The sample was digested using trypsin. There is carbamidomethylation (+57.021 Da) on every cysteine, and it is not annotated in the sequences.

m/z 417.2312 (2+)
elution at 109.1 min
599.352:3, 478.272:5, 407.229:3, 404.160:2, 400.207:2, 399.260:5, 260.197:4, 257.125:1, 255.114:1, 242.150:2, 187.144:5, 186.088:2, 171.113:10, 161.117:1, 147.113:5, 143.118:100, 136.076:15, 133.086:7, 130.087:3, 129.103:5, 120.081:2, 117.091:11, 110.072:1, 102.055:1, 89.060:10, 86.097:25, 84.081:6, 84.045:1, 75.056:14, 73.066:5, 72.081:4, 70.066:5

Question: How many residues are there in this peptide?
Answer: The peptide is 8 residues long.

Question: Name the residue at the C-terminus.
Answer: K, lysine.

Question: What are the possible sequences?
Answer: GIANAM[+15.9949]LK (very high, 99%)

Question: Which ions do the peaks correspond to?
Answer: 143.118 (a2), 86.097 (immonium L/I), 171.113 (b2), 84.081 (immonium K-NH3), 129.103 (y1-H2O), 147.113 (y1), 478.272 (y4), 260.197 (y2), 599.352 (y6-CH4SO), 130.087 (y1-NH3), 407.229 (y3), 404.160 (ANAM[+15.9949] internal), 186.088 (AN internal), 242.150 (b3), 257.125 (ANA internal)

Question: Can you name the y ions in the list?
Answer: y1, y2, y3 and y4.